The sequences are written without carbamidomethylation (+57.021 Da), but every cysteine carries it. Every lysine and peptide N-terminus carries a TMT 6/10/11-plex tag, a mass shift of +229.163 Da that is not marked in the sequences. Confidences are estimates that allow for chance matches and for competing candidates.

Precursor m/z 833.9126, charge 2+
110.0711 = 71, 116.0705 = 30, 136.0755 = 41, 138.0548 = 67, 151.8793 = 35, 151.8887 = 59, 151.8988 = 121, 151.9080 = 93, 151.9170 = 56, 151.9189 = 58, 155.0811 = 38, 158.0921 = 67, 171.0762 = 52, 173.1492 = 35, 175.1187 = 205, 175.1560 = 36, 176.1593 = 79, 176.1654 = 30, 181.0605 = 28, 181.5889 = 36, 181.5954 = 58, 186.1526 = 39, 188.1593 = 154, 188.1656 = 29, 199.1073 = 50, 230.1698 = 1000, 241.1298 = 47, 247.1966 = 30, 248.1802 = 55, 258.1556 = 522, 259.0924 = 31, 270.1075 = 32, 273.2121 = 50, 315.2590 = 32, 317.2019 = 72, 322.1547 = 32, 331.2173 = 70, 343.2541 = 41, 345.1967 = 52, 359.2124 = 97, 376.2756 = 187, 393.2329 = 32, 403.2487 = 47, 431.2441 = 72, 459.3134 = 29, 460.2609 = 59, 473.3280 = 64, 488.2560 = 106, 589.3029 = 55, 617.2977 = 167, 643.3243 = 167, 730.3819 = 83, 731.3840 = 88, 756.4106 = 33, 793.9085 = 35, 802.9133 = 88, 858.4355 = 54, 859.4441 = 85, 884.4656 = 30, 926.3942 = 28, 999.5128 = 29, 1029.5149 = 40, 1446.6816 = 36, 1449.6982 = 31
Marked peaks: 158.0921 -> y1-NH3, 175.1187 -> y1, 230.1698 -> tag ion, 258.1556 -> y2-CH4SO, 322.1547 -> y2, 331.2173 -> a1, 359.2124 -> b1, 460.2609 -> a2, 488.2560 -> b2, 589.3029 -> a3, 617.2977 -> b3, 730.3819 -> b4, 858.4355 -> b5
Proposed sequence: EEELQSTLADM[Oxidation]R
Confidence: confident, 99%
Close rivals: n/a
Molecular formula: C65[13C]4H116N17[15N]O27S
Calculated mass: 1665.8083 Da
Precursor mass error: +1.4 ppm
Observed mass: 1665.811 Da

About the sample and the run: Material from Sus scrofa domesticus was analysed. The sample: material: lung tissue; tmt mix: control and hydrogen sulfide inhalation lung samples; fraction: fraction 4. Digested with trypsin. MS instrument: Orbitrap Fusion Lumos | fragmentation: HCD.